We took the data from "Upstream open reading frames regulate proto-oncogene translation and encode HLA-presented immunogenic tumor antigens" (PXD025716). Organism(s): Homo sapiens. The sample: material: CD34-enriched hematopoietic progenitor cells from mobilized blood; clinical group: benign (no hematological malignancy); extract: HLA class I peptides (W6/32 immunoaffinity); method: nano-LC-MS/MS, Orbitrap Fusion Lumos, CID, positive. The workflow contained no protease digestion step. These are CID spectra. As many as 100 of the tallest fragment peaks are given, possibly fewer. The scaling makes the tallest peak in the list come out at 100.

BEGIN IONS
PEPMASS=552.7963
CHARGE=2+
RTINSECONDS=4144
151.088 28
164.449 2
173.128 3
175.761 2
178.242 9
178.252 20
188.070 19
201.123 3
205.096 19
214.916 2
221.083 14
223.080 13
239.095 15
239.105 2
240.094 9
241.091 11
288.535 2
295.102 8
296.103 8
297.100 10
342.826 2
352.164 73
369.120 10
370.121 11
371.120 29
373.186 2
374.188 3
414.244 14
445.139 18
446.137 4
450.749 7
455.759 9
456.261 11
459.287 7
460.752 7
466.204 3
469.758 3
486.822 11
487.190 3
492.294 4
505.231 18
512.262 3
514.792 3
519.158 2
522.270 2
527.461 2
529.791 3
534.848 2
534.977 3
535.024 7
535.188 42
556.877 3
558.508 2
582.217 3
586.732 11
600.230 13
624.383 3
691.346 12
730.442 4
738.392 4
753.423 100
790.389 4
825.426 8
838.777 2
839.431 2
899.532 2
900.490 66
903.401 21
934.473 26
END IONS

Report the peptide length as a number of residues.
9 residues in total.

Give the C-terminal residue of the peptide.
The residue is tryptophan (W).

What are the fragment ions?
205.096 y1 +W, 352.164 y2 +F, 691.346 y5 +PLE, 934.473 y7 +SR, 414.244 b4, 624.383 b6 +PL, 753.423 b7 +E, 900.490 b8 +F, 450.749 b8++

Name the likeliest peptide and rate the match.
AVSRPLEFW - confident, 99%

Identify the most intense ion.
Ion: b7. m/z: 753.423. Corresponds to the first 7 residues (AVSRPLE), charge 1+.

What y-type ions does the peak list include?
y1, y2, y5 and y7.

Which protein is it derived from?
Lipopolysaccharide-responsive and beige-like anchor protein (LRBA, P50851), residues 1972 to 1980.